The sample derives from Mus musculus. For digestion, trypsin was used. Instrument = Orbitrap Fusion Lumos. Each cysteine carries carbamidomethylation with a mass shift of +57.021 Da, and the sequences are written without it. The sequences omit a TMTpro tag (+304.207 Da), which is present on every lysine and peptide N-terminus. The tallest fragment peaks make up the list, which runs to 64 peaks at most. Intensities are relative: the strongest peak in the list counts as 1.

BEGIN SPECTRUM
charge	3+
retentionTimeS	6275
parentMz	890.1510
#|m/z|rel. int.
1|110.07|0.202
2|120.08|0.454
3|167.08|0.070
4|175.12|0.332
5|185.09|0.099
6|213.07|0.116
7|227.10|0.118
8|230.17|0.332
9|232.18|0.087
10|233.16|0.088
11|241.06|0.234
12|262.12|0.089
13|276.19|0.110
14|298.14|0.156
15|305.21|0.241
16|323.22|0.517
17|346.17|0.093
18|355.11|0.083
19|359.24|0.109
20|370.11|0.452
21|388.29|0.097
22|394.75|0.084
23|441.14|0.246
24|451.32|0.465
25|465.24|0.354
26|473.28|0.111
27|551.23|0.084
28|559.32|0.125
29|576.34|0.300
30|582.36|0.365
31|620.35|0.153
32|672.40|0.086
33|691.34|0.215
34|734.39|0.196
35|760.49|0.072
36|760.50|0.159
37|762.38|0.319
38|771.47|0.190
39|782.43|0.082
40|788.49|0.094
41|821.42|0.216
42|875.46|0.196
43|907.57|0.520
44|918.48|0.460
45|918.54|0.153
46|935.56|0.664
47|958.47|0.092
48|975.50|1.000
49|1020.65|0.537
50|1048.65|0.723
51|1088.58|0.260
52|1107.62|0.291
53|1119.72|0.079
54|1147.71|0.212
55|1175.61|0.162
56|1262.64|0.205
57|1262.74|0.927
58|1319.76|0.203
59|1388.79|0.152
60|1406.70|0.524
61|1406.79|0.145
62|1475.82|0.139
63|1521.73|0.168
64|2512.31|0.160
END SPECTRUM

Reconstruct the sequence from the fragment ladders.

For precursor m/z 890.1510 and charge 3+: neutral mass 2667.431 Da.

Reading from the C-terminal end, the y series starts at water plus a proton (19.018):
y1 175.12: +156.10 = R
y3 359.24: +184.12 = a gap (could be A + L/I, in either order)
y4 473.28: +114.04 = N
y5 620.35: +147.07 = F
y6 734.39: +114.04 = N
y7 821.42: +87.03 = S
y8 918.48: +97.06 = P
y9 975.50: +57.02 = G
y10 1088.58: +113.08 = L/I
y11 1175.61: +87.03 = S
y12 1262.64: +87.03 = S
y14 1406.70: +144.06 = a gap (could be G + S, in either order)
y15 1521.73: +115.03 = D
What remains between the final y ion and the whole peptide (MH+)? 1146.71 = residues left unassigned

The b series is read from the N-terminus and starts from a proton (1.007):
b2 576.34: +575.33 = a gap (could be D + R, after taking off the terminal +304.21, in either order)
b4 788.49: +212.15 = a gap (could be L/I + V, in either order)
b5 935.56: +147.07 = F
b6 1048.65: +113.09 = L/I
b7 1147.71: +99.06 = V
b8 1262.74: +115.03 = D
b9 1319.76: +57.02 = G
b10 1406.79: +87.03 = S

The steps fix <575.33><212.15>FLVDGSSSLGPSNFN<184.12>R, where a mass stands for residues that they leave open. Any L could be I.

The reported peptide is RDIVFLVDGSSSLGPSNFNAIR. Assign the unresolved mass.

575.33 = [TMTpro]-RD (calculated 575.335)
212.15 = IV (calculated 212.152)
184.12 = AI (calculated 184.121)
The whole peptide comes to 2667.431 Da, against 2667.431 measured.

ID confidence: 99%
Interpreted peaks: y1 = 175.12 | y3 = 359.24 | y4 = 473.28 | y5 = 620.35 | y6 = 734.39 | y7 = 821.42 | y8 = 918.48 | y9 = 975.50 | y10 = 1088.58 | y11 = 1175.61 | y12 = 1262.64 | y14 = 1406.70 | y15 = 1521.73 | b2 = 576.34 | b4 = 788.49 | b4^2+ = 394.75 | b5 = 935.56 | b6 = 1048.65 | b7 = 1147.71 | b8 = 1262.74 | b9 = 1319.76 | b10 = 1406.79 | y9-17 = 958.47 | b2-17 = 559.32 | b3-17 = 672.40 | b4-17 = 771.47 | b5-17 = 918.54 | b10-18 = 1388.79 | b11-18 = 1475.82 | a4 = 760.50 | a5 = 907.57 | a6 = 1020.65 | a7 = 1119.72 | int. PS-18 = 167.08 | int. PS = 185.09 | int. NF = 262.12 | immonium F = 120.08 | cleaved tag = 305.21